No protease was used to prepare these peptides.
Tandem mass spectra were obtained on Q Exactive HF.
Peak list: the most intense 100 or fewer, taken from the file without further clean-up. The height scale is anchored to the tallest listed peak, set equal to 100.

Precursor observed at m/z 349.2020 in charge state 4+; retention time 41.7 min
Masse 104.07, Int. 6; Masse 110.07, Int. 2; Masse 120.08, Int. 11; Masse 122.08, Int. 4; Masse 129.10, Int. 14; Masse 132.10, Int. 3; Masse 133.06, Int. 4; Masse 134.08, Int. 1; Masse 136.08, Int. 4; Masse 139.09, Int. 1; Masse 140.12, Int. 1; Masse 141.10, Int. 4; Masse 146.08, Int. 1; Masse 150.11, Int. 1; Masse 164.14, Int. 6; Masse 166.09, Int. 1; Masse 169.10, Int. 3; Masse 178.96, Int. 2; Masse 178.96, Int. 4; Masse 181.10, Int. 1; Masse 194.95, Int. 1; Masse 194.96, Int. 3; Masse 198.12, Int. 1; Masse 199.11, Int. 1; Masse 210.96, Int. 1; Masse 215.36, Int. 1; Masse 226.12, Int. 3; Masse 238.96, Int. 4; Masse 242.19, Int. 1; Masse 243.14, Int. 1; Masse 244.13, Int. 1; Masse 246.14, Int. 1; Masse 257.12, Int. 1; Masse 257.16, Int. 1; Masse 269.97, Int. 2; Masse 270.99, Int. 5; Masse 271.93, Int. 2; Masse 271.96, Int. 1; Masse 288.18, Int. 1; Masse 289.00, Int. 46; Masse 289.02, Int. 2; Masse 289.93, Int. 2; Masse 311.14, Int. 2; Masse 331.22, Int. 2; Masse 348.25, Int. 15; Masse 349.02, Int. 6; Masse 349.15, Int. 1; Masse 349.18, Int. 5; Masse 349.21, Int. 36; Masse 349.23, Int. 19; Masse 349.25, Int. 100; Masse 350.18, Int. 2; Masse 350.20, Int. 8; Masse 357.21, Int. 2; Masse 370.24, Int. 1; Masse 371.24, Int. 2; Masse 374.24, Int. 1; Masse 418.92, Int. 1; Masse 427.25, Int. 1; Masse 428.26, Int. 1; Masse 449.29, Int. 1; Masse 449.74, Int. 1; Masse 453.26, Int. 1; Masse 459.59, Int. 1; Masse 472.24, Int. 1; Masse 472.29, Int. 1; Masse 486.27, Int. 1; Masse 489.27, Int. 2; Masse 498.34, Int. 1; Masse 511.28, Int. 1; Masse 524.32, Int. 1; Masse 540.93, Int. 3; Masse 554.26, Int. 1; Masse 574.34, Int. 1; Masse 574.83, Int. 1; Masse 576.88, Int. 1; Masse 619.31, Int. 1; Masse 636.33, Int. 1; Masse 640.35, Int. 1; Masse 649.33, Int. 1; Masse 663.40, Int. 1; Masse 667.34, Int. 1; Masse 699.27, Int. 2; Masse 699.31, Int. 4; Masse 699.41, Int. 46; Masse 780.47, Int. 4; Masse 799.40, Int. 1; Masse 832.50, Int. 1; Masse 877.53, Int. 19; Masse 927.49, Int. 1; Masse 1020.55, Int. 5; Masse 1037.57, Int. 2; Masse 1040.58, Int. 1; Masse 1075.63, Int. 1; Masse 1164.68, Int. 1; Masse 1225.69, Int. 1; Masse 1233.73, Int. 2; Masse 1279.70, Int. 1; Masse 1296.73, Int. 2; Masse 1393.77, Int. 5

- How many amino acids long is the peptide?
  12 amino acid residues.

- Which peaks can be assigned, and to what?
  120.08 = F immonium; 133.06 = y1; 136.08 = Y immonium; 141.10 = a2; 169.10 = b2; 198.12 = a3; 226.12 = b3; 246.14 = y2; 357.21 = y3-NH3; 374.24 = y3; 449.29 = b5-H2O; 453.26 = b8²⁺; 472.24 = y4-NH3; 489.27 = y4; 574.83 = b10²⁺; 619.31 = y5-NH3; 636.33 = y5; 640.35 = y11-NH3²⁺; 799.40 = y6; 927.49 = y7; 1020.55 = b9; 1040.58 = y8; 1225.69 = y10; 1279.70 = y11-NH3; 1296.73 = y11

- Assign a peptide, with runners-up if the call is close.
  PAGKLKYFDKLN
Certainty: 0.99
Could also be: none in contention

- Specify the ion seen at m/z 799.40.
  The peak at m/z 799.40 is assigned to y6, which represents the last 6 residues (YFDKLN), charge 1+.

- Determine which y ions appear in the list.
  y1, y2, y3, y4, y5, y6, y7, y8, y10 and y11.

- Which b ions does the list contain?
  b2, b3, b8, b9 and b10.

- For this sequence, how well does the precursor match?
  +1.7 ppm, based on a calculated m/z of 349.2014.